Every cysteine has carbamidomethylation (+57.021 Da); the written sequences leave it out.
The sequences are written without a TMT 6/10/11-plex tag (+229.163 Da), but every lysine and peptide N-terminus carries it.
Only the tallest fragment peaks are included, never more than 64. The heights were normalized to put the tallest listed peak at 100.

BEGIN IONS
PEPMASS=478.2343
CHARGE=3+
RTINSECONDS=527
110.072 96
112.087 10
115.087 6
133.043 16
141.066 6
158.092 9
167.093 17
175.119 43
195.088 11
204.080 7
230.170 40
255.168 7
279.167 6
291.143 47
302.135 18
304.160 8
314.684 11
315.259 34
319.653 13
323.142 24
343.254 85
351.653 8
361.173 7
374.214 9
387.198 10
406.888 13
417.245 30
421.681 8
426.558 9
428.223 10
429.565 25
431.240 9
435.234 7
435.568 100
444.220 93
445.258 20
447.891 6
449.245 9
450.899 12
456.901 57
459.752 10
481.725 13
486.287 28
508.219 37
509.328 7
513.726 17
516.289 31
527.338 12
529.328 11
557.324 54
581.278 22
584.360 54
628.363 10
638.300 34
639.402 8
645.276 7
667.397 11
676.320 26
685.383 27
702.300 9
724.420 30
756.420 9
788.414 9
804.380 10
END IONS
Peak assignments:
110.072: immonium H
112.087: immonium R-NH3
158.092: y1-NH3
175.119: y1
230.170: cleaved tag
291.143: y5-CH4SO²⁺
304.160: y2
315.259: a1
319.653: y6-CH4SO²⁺
323.142: y5²⁺
343.254: b1
351.653: y6²⁺
387.198: y3-CH4SO
444.220: y4-CH4SO
456.901: prec-CH4SO³⁺
508.219: y4
509.328: b3-H2O
527.338: b3
581.278: y5-CH4SO
584.360: b4
638.300: y6-CH4SO
645.276: y5
667.397: b5-CH4SO
702.300: y6
724.420: b6-CH4SO
788.414: b6
What it could be:
#1 IPSGM(+15.99)GHGM(+15.99)ER (confident)
Modified residues: oxidation on M5 and oxidation on M9
Formula: C55[13C]4H98N17[15N]O19S2
Explained intensity: 56%
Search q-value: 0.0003
Protein: Heterogeneous nuclear ribonucleoprotein M (HNRNPM, A0A8V1AIA0)
Residues: 467-477
Species: Gallus gallus
Measured neutral mass: 1431.681 Da

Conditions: Biological source: Gallus gallus. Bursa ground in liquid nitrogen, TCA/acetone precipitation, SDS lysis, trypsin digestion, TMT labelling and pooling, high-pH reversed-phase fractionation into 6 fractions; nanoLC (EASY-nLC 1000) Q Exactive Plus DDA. Sample conditions: strain: specific-pathogen-free chicken; material: bursa of Fabricius; fraction: 5. Proteolysis was carried out with trypsin. Fragmentation was carried out by HCD, with Q Exactive Plus as the instrument.